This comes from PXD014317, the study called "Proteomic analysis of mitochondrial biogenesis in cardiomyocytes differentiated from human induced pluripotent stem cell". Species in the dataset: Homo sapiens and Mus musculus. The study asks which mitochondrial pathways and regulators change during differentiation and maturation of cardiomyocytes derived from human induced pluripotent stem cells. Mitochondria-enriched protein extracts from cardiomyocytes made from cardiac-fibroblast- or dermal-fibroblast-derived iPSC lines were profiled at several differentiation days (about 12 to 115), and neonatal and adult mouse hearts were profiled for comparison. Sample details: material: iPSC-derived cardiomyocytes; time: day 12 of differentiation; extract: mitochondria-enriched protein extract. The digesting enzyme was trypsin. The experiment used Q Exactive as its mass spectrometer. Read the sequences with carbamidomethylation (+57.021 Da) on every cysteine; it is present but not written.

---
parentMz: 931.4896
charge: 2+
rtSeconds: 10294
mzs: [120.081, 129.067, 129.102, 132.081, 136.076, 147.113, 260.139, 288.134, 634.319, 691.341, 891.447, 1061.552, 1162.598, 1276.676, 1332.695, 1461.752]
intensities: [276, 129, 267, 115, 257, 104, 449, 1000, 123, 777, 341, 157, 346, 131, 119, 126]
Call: TWIEGLTGLSIGPDFQK
Match confidence: firm, 99%
Chemical formula: C86H132N20O26 | Monoisotopic mass: 1860.9622 Da | Bonds covered: 9 of 16 | From protein: Calponin-2 (CNN2, Q99439) | Residues: 36-52 | Organism: Homo sapiens | Observed mass: 1860.965 Da
Interpreted peaks:
288.134 b2
691.341 y6
260.139 a2
1162.598 y11
891.447 y8
120.081 F immonium
129.102 y1-H2O
1061.552 y10
1461.752 y14
634.319 y5
1332.695 y13
147.113 y1